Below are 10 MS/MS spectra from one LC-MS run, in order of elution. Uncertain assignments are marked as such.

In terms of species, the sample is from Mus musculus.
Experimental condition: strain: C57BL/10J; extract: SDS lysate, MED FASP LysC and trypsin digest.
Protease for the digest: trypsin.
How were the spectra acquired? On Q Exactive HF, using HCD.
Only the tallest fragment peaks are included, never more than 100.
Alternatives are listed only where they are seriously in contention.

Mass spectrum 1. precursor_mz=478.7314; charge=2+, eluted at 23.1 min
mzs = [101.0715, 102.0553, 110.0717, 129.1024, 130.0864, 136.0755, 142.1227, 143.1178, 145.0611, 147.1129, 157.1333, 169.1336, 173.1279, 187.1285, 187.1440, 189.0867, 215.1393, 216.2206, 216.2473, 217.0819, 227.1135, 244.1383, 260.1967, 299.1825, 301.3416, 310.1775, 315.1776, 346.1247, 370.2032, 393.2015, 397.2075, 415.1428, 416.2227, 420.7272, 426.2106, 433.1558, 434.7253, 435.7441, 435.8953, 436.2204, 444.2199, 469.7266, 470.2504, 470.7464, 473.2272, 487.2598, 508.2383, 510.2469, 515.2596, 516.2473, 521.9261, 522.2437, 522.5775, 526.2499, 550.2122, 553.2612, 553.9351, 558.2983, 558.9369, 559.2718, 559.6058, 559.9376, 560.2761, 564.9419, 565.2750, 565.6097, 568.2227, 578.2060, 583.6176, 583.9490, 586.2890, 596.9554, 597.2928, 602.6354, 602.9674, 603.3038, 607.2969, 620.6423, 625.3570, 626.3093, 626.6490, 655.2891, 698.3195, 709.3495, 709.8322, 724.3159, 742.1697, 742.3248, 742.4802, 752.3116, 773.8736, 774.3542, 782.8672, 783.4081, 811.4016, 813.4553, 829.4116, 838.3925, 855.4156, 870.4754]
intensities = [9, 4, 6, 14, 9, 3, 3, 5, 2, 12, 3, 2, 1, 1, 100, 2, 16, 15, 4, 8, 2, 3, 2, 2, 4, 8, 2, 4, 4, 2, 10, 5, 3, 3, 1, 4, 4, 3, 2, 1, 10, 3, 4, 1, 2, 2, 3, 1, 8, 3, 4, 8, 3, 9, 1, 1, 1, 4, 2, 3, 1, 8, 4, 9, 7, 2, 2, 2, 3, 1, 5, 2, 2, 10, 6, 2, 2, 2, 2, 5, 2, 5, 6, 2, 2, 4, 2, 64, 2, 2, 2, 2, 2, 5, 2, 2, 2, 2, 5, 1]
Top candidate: TLSEESYK
Conf.: 0.99
Molecular formula: C41H65N9O17
Peak identities: 187.1440 = a2, 742.3248 = y6, 215.1393 = b2, 129.1024 = y1-H2O, 147.1129 = y1, 397.2075 = y3, 526.2499 = y4, 130.0864 = y1-NH3, 310.1775 = y2, 217.0819 = int. SE, 655.2891 = y5, 855.4156 = y7, 102.0553 = immonium E, 346.1247 = int. SEE, 724.3159 = y6-H2O, 433.1558 = int. SEES, 136.0755 = immonium Y, 508.2383 = y4-H2O, 469.7266 = precursor-H2O^2+, 189.0867 = int. SE-CO

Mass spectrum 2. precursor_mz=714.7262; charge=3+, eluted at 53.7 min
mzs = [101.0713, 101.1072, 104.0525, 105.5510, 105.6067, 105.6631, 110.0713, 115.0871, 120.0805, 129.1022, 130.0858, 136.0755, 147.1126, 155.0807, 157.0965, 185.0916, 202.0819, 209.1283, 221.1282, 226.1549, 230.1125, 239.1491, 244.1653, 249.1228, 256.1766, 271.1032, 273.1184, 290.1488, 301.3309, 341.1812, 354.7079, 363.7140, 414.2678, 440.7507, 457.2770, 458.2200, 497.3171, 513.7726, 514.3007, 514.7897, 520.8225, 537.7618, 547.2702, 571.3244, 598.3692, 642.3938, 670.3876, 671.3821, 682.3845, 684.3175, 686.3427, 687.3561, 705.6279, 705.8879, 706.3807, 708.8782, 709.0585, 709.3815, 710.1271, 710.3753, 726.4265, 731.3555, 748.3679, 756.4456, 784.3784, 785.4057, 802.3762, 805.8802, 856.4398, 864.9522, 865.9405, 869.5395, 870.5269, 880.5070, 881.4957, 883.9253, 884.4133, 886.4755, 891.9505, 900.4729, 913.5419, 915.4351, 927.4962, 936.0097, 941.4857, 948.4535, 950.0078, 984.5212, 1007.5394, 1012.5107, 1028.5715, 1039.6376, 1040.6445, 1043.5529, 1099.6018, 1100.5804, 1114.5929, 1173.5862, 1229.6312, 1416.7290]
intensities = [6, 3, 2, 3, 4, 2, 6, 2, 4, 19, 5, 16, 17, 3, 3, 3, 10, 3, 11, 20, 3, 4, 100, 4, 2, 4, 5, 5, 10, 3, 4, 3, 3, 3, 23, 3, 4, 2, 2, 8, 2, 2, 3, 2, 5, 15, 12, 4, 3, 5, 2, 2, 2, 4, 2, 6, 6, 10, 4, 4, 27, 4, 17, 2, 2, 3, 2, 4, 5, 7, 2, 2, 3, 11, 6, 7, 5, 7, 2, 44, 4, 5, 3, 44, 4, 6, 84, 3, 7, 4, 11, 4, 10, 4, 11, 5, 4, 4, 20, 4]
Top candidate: VRIQTQPGYAN(deam)TLREAVPK
Conf.: 0.99
Molecular formula: C94H156N28O29 | Source protein: Solute carrier family 25 member 3 (Slc25a3, Q8VEM8) | Location: 183-201 | Species: Mus musculus
Peak identities: 244.1653 = y2, 950.0078 = b17^2+, 900.4729 = b16^2+, 726.4265 = b6, 457.2770 = y8^2+, 1229.6312 = b11, 226.1549 = y2-H2O, 129.1022 = y1-H2O, 147.1126 = y1, 136.0755 = immonium Y, 880.5070 = b8, 1099.6018 = y10, 1028.5715 = y9, 514.7897 = y9^2+, 864.9522 = b15^2+, 709.0585 = precursor-NH3^3+, 101.0713 = immonium Q, 708.8782 = y13^2+, 598.3692 = b5, 130.0858 = y1-NH3, 856.4398 = b15-NH3^2+, 239.1491 = b2-NH3, 1416.7290 = y13, 941.4857 = b17-NH3^2+, 1043.5529 = b9, 1114.5929 = b10, 354.7079 = b6-H2O^2+, 497.3171 = b4, 120.0805 = b2-NH3^2+, 913.5419 = y8, 101.1072 = immonium K, 155.0807 = int. PG, 682.3845 = y6-NH3, 363.7140 = b6^2+, 440.7507 = b8^2+, 230.1125 = int. QT, 414.2678 = y4, 891.9505 = b16-NH3^2+, 256.1766 = b2, 513.7726 = b9-NH3^2+

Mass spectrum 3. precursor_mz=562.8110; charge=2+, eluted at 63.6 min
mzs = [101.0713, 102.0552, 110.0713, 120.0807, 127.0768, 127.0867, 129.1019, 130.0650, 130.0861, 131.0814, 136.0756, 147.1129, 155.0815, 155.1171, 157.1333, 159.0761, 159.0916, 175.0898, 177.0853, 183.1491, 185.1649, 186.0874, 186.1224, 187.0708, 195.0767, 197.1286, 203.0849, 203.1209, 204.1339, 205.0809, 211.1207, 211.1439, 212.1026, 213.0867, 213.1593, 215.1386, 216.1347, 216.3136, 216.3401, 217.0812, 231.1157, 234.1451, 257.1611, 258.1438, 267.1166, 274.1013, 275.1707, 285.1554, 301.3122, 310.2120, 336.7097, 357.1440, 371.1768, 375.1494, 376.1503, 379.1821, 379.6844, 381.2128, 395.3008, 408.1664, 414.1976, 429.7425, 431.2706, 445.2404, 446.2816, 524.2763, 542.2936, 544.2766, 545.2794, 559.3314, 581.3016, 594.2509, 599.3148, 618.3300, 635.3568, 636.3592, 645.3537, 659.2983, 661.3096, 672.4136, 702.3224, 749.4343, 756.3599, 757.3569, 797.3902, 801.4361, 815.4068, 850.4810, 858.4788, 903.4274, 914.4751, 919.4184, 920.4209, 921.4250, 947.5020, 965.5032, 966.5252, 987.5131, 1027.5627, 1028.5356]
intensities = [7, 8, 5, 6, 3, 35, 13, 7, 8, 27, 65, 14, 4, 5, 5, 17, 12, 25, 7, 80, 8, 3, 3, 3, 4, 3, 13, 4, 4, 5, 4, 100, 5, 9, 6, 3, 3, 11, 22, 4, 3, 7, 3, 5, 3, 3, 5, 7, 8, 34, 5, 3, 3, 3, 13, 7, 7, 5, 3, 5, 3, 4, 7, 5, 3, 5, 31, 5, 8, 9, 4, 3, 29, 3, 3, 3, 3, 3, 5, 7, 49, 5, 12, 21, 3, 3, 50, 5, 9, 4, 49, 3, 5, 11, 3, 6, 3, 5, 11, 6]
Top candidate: PLVLCGPPGSGK
Conf.: 0.99
Molecular formula: C50H85N13O14S | Source protein: Cytoplasmic dynein 1 heavy chain 1 (Dync1h1, Q9JHU4) | Location: 2588-2599 | Species: Mus musculus
Peak identities: 211.1439 = b2, 183.1491 = a2, 815.4068 = y9, 914.4751 = y10, 702.3224 = y8, 127.0867 = int. GP-CO, 310.2120 = b3, 542.2936 = y6, 599.3148 = y7, 147.1129 = y1, 129.1019 = y1-H2O, 1027.5627 = y11, 185.1649 = int. LV-CO, 130.0861 = y1-NH3, 213.1593 = int. LV, 445.2404 = y5, 155.0815 = int. GP, 204.1339 = y2, 581.3016 = y7-H2O, 797.3902 = y9-H2O, 186.1224 = y2-H2O, 371.1768 = int. LCGP

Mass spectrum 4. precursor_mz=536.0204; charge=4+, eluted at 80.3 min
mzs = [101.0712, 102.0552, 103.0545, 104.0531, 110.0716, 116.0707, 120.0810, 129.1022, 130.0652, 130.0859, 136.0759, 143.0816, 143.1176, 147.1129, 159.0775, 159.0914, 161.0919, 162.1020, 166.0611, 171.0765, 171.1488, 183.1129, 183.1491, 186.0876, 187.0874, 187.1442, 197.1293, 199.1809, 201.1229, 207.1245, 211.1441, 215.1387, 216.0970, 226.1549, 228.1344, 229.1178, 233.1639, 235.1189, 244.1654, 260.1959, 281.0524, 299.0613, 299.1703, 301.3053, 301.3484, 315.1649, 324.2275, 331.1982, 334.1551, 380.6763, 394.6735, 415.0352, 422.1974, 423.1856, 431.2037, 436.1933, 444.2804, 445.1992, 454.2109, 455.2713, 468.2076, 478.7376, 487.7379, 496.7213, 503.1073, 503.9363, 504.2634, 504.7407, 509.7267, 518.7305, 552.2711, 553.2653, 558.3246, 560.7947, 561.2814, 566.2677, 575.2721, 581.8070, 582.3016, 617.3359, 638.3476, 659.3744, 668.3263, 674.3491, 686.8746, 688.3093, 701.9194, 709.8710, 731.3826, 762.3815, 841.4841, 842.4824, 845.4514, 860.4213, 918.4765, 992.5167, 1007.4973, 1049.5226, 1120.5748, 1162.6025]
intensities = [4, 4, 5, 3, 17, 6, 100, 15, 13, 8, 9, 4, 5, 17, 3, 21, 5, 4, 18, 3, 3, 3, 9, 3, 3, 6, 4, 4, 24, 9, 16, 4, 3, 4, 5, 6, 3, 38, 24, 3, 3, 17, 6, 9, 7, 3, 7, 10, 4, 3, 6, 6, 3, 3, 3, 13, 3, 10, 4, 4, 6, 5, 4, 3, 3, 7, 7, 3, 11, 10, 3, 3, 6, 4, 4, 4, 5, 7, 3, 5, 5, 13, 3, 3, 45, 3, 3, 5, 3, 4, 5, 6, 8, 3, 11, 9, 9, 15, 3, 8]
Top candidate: FN(deam)GGGHINHTIFWTNLSPK
Conf.: 0.90
Molecular formula: C99H141N27O27 | Source protein: Superoxide dismutase [Mn], mitochondrial (Sod2, P09671) | Location: 90-108 | Species: Mus musculus
Peak identities: 120.0810 = immonium F, 244.1654 = y2, 159.0914 = immonium W, 110.0716 = immonium H, 147.1129 = y1, 129.1022 = y1-H2O, 659.3744 = y6, 509.7267 = b10-H2O^2+, 518.7305 = b10^2+, 331.1982 = y3, 992.5167 = y8, 845.4514 = y7, 130.0859 = y1-NH3, 468.2076 = b9^2+, 558.3246 = y5, 575.2721 = b11^2+, 226.1549 = y2-H2O, 566.2677 = b11-H2O^2+, 444.2804 = y4, 315.1649 = int. NLS

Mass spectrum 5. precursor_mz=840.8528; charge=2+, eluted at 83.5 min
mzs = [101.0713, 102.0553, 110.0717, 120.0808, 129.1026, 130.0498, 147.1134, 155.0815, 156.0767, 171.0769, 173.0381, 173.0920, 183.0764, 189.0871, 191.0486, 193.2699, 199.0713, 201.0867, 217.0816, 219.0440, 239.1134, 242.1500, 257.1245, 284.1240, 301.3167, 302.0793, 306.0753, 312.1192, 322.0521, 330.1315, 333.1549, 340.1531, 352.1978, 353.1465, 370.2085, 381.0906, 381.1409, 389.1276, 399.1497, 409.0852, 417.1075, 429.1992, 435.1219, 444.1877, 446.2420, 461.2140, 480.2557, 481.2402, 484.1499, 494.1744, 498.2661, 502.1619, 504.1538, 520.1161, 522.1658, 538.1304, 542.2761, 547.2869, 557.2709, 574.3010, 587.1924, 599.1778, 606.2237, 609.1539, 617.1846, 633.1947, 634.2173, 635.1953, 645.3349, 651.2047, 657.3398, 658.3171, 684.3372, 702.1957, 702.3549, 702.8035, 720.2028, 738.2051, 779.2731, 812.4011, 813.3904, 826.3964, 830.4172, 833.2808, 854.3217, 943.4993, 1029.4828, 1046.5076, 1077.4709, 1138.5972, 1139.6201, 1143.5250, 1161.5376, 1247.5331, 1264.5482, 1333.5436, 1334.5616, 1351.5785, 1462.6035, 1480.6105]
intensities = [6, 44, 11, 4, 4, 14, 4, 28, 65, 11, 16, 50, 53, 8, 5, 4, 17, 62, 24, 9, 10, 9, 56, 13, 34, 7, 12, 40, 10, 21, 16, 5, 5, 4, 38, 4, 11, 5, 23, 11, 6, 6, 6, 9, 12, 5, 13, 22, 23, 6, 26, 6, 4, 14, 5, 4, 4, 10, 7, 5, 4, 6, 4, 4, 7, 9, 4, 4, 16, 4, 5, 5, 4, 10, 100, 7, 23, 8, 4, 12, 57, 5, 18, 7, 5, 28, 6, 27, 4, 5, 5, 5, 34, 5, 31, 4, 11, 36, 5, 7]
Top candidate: EAESCDCLQGFQLTH
Conf.: 0.99
Molecular formula: C69H105N19O26S2
Peak identities: 702.3549 = y6, 156.0767 = y1, 201.0867 = b2, 813.3904 = y7-NH3, 257.1245 = y2, 183.0764 = b2-H2O, 173.0920 = a2, 102.0553 = a1, 312.1192 = b3-H2O, 370.2085 = y3, 1351.5785 = y12, 1161.5376 = y10, 1264.5482 = y11, 943.4993 = y8, 1046.5076 = y9, 498.2661 = y4, 217.0816 = int. ES, 399.1497 = b4-H2O, 720.2028 = b7-H2O, 481.2402 = y4-NH3, 330.1315 = b3, 830.4172 = y7, 199.0713 = int. ES-H2O, 173.0381 = int. SC-H2O, 645.3349 = y5, 333.1549 = int. QGF, 480.2557 = y4-H2O, 812.4011 = y7-H2O, 306.0753 = int. SCD, 446.2420 = int. LQGF, 110.0717 = immonium H, 1334.5616 = y12-NH3, 409.0852 = int. SCDC, 239.1134 = y2-H2O, 322.0521 = int. CDC, 242.1500 = int. LQ, 219.0440 = int. CD, 738.2051 = b7, 189.0871 = int. ES-CO, 617.1846 = b6-H2O, 833.2808 = b8-H2O, 1480.6105 = y13, 101.0713 = immonium Q, 1029.4828 = y9-NH3, 502.1619 = b5-H2O, 352.1978 = y3-H2O, 1462.6035 = y13-H2O, 1143.5250 = y10-H2O, 191.0486 = int. SC, 461.2140 = int. QGFQ, 120.0808 = immonium F, 635.1953 = b6

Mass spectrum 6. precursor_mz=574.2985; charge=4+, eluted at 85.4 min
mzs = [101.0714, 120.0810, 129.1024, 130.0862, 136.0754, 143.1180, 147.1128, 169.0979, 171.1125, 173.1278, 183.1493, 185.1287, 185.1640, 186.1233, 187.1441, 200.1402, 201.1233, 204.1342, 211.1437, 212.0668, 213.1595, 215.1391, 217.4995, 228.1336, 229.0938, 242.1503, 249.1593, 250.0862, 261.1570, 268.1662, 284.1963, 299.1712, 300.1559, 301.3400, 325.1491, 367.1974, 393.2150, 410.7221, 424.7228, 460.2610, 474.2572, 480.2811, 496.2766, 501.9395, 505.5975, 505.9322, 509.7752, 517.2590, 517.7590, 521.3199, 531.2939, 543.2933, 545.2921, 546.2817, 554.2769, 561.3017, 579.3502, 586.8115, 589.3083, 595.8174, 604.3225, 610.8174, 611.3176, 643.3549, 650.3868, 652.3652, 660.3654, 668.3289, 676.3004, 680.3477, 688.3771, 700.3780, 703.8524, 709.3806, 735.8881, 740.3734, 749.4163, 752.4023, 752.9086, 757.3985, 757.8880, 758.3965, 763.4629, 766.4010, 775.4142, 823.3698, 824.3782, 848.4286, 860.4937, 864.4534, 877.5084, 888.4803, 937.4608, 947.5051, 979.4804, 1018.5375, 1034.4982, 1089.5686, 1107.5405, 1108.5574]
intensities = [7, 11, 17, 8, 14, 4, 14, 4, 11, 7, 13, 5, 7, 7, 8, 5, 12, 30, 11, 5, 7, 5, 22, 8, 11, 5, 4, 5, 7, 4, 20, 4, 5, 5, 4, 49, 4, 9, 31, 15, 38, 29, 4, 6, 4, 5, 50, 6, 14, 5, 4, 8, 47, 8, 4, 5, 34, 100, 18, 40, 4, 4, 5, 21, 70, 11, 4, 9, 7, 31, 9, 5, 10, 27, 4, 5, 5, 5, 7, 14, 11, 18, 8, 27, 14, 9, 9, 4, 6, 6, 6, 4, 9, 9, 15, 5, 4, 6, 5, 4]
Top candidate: GRVFEVSLADLQN(deam)DEVAFRK
Conf.: 0.90
Molecular formula: C101H160N28O33
Peak identities: 589.3083 = b5, 129.1024 = y1-H2O, 979.4804 = y8, 460.2610 = b4, 147.1128 = y1, 757.3985 = b7-H2O, 775.4142 = b7, 120.0810 = immonium F, 703.8524 = y12^2+, 688.3771 = b6, 668.3289 = y11^2+, 130.0862 = y1-NH3, 101.0714 = immonium Q, 864.4534 = y7, 860.4937 = a8, 521.3199 = y4, 611.3176 = y10^2+ isotope, 1107.5405 = y9, 610.8174 = y10^2+, 888.4803 = b8, 554.2769 = y9^2+

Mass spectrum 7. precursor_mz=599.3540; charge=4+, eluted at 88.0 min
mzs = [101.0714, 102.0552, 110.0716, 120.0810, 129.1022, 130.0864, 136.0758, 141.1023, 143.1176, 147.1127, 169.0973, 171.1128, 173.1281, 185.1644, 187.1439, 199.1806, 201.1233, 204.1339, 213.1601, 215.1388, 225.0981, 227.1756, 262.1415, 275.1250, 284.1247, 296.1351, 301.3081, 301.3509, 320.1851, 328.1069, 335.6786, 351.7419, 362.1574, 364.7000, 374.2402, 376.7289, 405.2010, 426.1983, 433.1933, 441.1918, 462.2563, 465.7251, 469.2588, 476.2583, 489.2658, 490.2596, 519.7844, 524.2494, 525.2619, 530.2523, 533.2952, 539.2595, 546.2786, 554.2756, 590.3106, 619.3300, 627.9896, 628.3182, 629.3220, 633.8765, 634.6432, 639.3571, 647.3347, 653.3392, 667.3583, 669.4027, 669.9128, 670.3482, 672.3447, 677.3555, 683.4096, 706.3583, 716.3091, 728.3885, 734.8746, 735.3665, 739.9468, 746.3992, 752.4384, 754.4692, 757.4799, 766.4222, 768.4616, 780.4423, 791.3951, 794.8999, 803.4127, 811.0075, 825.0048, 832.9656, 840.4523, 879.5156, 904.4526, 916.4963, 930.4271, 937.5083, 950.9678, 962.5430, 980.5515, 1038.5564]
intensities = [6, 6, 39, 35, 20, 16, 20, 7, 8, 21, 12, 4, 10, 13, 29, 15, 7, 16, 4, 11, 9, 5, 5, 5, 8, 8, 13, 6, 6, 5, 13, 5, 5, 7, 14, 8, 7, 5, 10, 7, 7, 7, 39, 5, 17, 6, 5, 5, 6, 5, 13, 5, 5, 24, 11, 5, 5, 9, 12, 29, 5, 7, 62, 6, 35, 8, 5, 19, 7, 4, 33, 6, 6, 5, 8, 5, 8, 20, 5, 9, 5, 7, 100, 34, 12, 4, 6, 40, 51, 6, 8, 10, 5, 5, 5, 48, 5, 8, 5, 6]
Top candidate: LHRLPIPRPGEVLGLVGTN(deam)GIGK
Conf.: 0.99
Molecular formula: C108H184N32O29 | Source protein: ATP-binding cassette sub-family E member 1 (Abce1, P61222) | Location: 94-116 | Species: Mus musculus
Peak identities: 768.4616 = b14^2+, 647.3347 = y7, 825.0048 = b15^2+, 110.0716 = immonium H, 683.4096 = b12^2+, 633.8765 = b11^2+, 147.1127 = y1, 129.1022 = y1-H2O, 746.3992 = y8, 489.2658 = y5, 204.1339 = y2, 130.0864 = y1-NH3, 374.2402 = y4, 629.3220 = y7-H2O, 590.3106 = y6, 284.1247 = int. PGE, 739.9468 = b13^2+, 364.7000 = y8-H2O^2+, 832.9656 = y17^2+, 102.0552 = immonium E, 728.3885 = y8-H2O, 916.4963 = y10

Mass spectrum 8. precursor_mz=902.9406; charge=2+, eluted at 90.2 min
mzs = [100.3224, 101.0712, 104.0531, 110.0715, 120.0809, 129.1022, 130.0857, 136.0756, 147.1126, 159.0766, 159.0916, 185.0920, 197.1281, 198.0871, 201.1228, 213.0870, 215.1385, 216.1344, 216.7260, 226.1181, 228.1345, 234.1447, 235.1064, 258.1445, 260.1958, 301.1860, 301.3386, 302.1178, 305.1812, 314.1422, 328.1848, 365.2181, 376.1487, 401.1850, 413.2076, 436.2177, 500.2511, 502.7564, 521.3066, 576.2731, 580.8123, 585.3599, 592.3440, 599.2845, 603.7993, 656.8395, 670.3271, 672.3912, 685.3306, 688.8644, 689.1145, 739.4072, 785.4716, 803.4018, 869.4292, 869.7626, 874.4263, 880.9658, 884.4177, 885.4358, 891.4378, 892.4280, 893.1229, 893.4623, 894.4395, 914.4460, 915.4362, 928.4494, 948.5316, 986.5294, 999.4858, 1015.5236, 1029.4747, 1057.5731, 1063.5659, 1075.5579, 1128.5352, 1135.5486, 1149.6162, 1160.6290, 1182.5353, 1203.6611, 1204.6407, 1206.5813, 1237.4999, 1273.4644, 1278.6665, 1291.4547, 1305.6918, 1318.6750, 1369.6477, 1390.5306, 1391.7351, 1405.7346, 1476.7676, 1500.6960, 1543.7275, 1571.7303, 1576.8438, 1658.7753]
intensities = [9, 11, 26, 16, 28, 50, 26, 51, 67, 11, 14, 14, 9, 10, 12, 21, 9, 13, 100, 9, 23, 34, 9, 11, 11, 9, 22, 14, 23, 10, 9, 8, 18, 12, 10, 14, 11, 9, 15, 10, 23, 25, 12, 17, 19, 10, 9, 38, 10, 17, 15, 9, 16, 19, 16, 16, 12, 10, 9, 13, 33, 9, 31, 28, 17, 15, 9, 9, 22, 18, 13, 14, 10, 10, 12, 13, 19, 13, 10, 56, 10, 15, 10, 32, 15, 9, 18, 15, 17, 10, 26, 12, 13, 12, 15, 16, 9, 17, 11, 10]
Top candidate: GYSNRVVDLMAYMASK
Conf.: 0.99
Molecular formula: C78H125N21O24S2
Peak identities: 147.1126 = y1, 136.0756 = immonium Y, 129.1022 = y1-H2O, 234.1447 = y2, 891.4378 = b8, 1206.5813 = b11, 104.0531 = immonium M, 130.0857 = y1-NH3, 1369.6477 = b12, 305.1812 = y3, 1128.5352 = y10, 603.7993 = b11^2+, 1571.7303 = b14, 599.2845 = y5, 1500.6960 = b13, 914.4460 = y8, 436.2177 = y4, 216.1344 = y2-H2O, 1135.5486 = b10, 874.4263 = y15^2+, 1658.7753 = b15, 685.3306 = b12^2+, 1029.4747 = y9, 1543.7275 = a14, 502.7564 = b9^2+, 670.3271 = y6, 328.1848 = int. VDL

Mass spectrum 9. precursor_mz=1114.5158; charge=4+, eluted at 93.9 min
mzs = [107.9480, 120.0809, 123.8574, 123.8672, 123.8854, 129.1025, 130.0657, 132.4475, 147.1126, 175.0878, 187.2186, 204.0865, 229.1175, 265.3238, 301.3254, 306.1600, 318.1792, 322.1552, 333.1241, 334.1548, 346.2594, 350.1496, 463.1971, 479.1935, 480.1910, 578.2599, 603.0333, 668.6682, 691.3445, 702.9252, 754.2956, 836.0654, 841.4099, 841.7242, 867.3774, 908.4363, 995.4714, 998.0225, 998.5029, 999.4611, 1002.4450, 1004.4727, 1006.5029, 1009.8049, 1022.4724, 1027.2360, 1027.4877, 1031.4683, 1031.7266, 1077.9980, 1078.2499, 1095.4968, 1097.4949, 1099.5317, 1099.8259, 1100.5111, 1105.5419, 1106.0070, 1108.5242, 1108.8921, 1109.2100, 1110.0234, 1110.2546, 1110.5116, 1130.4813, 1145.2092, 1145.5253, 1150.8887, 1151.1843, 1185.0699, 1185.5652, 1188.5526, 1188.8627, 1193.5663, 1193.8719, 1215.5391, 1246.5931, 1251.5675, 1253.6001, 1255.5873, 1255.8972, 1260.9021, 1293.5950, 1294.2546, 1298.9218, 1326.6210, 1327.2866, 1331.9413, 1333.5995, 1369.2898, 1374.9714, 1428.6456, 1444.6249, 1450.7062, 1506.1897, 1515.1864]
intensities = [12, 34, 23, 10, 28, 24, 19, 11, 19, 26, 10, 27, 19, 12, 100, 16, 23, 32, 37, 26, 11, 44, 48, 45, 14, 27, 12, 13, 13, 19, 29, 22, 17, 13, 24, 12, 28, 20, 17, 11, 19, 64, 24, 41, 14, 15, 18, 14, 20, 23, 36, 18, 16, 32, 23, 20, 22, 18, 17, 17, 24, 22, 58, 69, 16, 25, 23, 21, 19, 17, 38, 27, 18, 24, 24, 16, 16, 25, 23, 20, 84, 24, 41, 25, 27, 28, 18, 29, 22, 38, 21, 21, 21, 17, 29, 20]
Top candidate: FW(ox)EVISDEHGIDPTGSYHGDSDLQLERINVYYNEAAGNK
Conf.: 0.40
Peak identities: 1110.5116 = y10-H2O, 1004.4727 = y27^3+, 1110.2546 = precursor-NH3^4+, 479.1935 = b3, 350.1496 = b2, 1369.2898 = y37^3+, 1185.5652 = y21^2+ isotope, 120.0809 = immonium F, 322.1552 = a2, 1099.5317 = y30^3+, 1506.1897 = y27^2+, 1326.6210 = y23-NH3^2+, 578.2599 = b4, 1145.2092 = y31^3+, 1251.5675 = b32^3+, 129.1025 = y1-H2O, 1253.6001 = y22^2+, 318.1792 = y3, 1110.0234 = precursor-H2O^4+, 836.0654 = y22^3+, 1444.6249 = b12, 998.0225 = y17^2+, 1255.5873 = y34^3+, 147.1126 = y1, 1027.4877 = y37^4+ isotope, 1185.0699 = y21^2+, 1027.2360 = y37^4+, 691.3445 = b5

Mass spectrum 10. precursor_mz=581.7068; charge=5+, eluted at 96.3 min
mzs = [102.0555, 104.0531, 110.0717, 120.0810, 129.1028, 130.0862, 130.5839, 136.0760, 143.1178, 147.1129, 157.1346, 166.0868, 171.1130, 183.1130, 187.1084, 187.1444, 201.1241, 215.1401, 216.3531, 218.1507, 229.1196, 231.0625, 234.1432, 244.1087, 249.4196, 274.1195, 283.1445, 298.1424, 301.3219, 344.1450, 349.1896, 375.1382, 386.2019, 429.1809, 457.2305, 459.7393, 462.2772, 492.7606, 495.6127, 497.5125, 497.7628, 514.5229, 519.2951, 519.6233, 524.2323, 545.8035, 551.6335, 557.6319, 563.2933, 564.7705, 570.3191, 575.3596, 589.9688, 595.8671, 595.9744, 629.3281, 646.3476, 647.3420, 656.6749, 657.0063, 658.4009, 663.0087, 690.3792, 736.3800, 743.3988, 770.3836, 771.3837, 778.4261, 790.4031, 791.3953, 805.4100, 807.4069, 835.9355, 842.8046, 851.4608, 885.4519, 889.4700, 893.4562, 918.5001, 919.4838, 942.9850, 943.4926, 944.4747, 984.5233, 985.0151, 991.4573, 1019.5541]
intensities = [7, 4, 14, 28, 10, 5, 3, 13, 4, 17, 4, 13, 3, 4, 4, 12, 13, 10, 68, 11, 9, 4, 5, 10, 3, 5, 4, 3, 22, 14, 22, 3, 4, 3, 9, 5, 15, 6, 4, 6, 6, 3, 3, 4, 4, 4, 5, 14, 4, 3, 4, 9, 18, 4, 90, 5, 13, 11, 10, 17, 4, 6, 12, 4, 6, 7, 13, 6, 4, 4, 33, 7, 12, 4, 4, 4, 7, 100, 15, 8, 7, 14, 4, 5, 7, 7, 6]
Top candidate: RIFQIHTSRMTLADDVTLDDLIMAK via the M+1 peak
Conf.: 0.99
Molecular formula: C126H211N35O39S2 | Source protein: 26S proteasome regulatory subunit 4 (Psmc1, P62192) | Location: 363-387 | Species: Mus musculus
Peak identities: 893.4562 = b15^2+, 595.9744 = b15^3+, 805.4100 = y7, 120.0810 = immonium F, 349.1896 = y3, 147.1129 = y1, 918.5001 = y8, 462.2772 = y4, 344.1450 = int. LDD, 110.0717 = immonium H, 943.4926 = b16^2+ isotope, 557.6319 = b14^3+, 201.1241 = y2-NH3, 690.3792 = y6, 835.9355 = b14^2+, 187.1444 = int. TL-CO, 218.1507 = y2, 129.1028 = y1-H2O, 215.1401 = int. TL, 457.2305 = int. LDDL, 575.3596 = y5, 229.1196 = int. LD, 942.9850 = b16^2+, 985.0151 = b17-NH3^2+, 778.4261 = b13^2+, 1019.5541 = y9, 130.0862 = y1-NH3, 984.5233 = b17-H2O^2+, 231.0625 = int. DD, 104.0531 = immonium M, 495.6127 = b12^3+, 658.4009 = b5, 570.3191 = b9^2+, 519.2951 = b13^3+